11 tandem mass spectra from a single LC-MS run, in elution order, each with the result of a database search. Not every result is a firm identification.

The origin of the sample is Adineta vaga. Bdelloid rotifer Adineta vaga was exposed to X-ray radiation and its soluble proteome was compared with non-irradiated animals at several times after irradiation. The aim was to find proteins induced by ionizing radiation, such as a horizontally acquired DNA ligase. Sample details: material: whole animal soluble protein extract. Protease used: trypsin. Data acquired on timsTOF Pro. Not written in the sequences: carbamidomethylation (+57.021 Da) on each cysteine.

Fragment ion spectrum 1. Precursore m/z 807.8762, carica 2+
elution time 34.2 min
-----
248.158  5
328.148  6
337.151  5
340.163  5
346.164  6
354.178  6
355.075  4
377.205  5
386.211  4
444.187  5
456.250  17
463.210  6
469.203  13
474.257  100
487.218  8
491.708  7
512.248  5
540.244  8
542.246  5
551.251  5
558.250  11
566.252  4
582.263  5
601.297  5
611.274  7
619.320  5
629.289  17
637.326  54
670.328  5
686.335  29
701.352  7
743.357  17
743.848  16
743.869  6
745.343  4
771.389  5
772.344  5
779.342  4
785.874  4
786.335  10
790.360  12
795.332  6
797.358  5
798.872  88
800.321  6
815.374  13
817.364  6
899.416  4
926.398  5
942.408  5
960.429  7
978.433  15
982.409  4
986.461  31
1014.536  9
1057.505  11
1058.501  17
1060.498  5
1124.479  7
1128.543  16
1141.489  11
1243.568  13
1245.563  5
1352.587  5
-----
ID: ENKDAAWYYP(ox)DVK (low)
What each peak is:
y4: 474.257
precursor-H2O²⁺: 798.872
y5: 637.326
y7: 986.461
y11²⁺: 686.335
y12²⁺: 743.357
y4-H2O: 456.250
b6: 629.289
y9: 1128.543
b8: 978.433
y10: 1243.568
b7: 815.374
b4-H2O: 469.203
b5: 558.250
y8: 1057.505
b9: 1141.489
b4: 487.218
b5-H2O: 540.244
b6-H2O: 611.274
b9-NH3: 1124.479
b8-H2O: 960.429
b3-H2O: 354.178
DAAW internal: 444.187
b7-H2O: 797.358
a6: 601.297
y5-H2O: 619.320

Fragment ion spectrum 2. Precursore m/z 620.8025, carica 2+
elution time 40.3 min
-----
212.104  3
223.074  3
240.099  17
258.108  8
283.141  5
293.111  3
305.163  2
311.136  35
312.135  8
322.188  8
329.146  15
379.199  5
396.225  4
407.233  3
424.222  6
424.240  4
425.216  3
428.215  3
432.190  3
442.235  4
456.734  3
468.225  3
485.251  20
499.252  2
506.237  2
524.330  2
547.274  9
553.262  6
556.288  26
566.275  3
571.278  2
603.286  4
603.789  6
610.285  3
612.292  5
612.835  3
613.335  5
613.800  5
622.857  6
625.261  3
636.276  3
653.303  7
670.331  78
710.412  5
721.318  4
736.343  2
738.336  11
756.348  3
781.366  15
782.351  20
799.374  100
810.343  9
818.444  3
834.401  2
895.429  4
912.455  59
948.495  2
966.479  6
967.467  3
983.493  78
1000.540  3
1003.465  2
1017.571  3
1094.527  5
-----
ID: EQALENAYFR (medium)
What each peak is:
y6: 799.374
y8: 983.493
y5: 670.331
y7: 912.455
b3-H2O: 311.136
y4: 556.288
y6-NH3: 782.351
y3: 485.251
b2-H2O: 240.099
b3: 329.146
y6-H2O: 781.366
b7-H2O: 738.336
y9-H2O²⁺: 547.274
y2: 322.188
b2: 258.108
y5-NH3: 653.303
b4-H2O: 424.222
b5-H2O: 553.262
y8-NH3: 966.479
precursor-NH3²⁺: 612.292
y9-NH3: 1094.527
y7-NH3: 895.429
b4: 442.235
y7²⁺: 456.734
b7: 756.348
ALEN internal: 428.215
y3-NH3: 468.225
b5: 571.278
y2-NH3: 305.163

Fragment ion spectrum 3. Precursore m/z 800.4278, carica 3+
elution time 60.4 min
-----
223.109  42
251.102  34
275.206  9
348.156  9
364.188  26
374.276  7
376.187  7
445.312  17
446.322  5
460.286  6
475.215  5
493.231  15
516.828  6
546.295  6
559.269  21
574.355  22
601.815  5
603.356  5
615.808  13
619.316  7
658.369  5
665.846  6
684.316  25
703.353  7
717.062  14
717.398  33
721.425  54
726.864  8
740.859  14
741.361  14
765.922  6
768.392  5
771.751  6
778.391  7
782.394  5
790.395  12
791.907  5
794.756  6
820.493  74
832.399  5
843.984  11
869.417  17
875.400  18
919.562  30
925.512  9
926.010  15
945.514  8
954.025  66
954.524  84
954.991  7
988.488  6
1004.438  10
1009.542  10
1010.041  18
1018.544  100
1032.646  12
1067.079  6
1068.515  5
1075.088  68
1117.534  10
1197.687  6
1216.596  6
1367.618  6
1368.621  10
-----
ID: no peptide assigned

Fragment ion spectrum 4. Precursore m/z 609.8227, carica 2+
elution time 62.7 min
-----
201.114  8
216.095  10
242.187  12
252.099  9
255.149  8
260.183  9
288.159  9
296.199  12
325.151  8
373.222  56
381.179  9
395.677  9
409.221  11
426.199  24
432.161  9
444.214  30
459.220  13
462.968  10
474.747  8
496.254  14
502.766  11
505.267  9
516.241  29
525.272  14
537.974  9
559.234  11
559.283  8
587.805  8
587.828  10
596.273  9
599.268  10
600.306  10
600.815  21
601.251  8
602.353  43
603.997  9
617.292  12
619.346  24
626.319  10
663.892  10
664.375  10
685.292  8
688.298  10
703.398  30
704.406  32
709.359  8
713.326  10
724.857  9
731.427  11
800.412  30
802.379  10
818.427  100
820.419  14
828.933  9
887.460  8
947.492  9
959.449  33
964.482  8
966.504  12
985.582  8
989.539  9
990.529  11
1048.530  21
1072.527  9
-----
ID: GIT(-h2o)FDTGGLDIK (medium); alternatively GITFD(-h2o)TGGLDIK (very low)
What each peak is (top candidate):
y8: 818.427
y6: 602.353
b10: 959.449
y7: 703.398
y8-H2O: 800.412
b5: 516.241
y10: 1048.530
precursor-H2O²⁺: 600.815
IT(-h2o)FD internal: 459.220
y2-H2O: 242.187
b6: 617.292
b8-H2O: 713.326
y9-H2O: 947.492
b11: 1072.527

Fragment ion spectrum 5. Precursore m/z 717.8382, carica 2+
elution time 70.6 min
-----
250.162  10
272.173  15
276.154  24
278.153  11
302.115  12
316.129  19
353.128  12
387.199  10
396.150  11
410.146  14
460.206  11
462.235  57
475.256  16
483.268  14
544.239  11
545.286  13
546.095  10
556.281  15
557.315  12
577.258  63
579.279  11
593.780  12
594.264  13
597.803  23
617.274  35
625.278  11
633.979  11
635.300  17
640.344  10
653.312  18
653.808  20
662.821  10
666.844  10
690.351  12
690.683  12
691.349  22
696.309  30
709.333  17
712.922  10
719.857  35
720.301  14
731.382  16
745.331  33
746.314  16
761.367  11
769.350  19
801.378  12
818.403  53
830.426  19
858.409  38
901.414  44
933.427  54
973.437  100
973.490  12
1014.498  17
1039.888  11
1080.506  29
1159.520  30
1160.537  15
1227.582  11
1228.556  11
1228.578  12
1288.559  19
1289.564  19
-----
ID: unassigned

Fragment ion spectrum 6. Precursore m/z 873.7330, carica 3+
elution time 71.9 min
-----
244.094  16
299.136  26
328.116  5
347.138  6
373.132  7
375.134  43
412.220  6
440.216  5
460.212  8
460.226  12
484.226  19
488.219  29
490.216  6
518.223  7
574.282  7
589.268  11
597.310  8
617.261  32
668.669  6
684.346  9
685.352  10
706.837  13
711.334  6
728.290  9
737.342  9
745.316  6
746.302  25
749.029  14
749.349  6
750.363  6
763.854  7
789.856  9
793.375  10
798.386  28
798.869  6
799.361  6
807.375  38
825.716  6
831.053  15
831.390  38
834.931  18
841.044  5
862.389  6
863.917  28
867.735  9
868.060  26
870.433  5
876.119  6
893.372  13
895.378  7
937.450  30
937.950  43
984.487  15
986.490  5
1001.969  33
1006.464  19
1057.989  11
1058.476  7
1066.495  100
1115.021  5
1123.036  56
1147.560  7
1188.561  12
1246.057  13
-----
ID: no reliable match

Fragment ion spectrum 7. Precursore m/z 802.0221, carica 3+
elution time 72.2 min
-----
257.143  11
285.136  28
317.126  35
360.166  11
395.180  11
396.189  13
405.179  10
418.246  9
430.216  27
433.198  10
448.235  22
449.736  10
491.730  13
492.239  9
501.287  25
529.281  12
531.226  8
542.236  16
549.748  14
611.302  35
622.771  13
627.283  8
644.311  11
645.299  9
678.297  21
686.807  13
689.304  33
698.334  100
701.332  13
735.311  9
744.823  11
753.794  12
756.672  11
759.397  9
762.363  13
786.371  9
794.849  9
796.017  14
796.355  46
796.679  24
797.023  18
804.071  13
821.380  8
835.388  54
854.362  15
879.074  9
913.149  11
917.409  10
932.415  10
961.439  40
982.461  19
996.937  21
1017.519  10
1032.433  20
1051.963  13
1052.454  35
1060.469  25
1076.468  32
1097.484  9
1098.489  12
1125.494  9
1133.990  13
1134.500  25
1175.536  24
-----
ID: unknown

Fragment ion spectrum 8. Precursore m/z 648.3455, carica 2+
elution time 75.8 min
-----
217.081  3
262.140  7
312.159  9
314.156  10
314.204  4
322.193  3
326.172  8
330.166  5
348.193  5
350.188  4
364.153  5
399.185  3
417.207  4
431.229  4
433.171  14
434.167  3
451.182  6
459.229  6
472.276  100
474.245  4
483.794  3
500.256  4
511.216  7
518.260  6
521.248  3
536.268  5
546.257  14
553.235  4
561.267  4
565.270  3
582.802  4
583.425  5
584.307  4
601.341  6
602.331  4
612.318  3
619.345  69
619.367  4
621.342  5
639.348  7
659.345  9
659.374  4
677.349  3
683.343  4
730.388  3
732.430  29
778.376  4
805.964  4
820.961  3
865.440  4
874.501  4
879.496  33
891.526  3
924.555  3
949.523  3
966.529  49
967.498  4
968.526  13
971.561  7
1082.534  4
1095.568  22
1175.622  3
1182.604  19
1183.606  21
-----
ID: not identified

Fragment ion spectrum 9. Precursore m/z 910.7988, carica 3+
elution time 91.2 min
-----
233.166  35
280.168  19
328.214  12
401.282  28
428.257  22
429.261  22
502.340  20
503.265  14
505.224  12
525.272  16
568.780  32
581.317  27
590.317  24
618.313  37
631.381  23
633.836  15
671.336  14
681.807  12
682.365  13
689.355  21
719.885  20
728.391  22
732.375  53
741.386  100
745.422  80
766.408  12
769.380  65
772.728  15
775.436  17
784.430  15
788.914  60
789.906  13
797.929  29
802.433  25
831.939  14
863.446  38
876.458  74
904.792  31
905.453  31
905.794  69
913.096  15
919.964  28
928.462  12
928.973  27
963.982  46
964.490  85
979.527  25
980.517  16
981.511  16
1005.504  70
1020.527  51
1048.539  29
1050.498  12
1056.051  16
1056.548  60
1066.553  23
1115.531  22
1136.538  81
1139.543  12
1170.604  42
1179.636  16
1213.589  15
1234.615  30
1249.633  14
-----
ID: unknown

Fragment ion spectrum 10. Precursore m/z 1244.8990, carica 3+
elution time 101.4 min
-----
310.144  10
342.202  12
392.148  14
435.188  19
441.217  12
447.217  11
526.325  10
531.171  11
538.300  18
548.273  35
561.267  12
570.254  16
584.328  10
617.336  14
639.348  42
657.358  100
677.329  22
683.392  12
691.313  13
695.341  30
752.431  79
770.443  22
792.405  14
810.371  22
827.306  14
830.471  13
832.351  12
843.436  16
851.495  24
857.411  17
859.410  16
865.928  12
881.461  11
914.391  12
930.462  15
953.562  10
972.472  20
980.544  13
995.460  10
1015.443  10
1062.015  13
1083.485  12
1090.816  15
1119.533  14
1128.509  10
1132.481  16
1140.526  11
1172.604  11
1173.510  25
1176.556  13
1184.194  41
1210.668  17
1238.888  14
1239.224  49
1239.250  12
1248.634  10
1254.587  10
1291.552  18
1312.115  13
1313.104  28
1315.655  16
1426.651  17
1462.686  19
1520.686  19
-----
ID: none found

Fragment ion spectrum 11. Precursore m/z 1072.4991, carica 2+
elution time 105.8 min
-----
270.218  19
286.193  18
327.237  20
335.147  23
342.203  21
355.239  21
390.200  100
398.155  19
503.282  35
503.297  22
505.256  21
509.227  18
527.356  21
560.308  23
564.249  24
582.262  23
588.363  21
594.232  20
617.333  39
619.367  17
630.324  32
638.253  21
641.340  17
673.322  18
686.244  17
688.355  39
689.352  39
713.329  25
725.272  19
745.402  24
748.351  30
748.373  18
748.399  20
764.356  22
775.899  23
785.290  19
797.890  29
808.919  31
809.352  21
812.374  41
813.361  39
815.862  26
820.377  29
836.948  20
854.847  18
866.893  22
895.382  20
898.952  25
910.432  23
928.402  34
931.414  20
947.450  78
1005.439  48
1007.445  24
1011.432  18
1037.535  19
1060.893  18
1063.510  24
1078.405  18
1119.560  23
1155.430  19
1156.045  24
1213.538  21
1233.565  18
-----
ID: LAVAFDMYDISDDGQIDQK (low); alternatively LAVAFDMYDISNDGQ(deam)IDQK (very low)
What each peak is (top candidate):
y3: 390.200
y9: 1005.439
y6: 688.355
b6: 617.333
y4: 503.282
y18-NH3²⁺: 1007.445
precursor-H2O²⁺: 1063.510
b4: 355.239
y15²⁺: 895.382
y11: 1233.565
b7: 748.373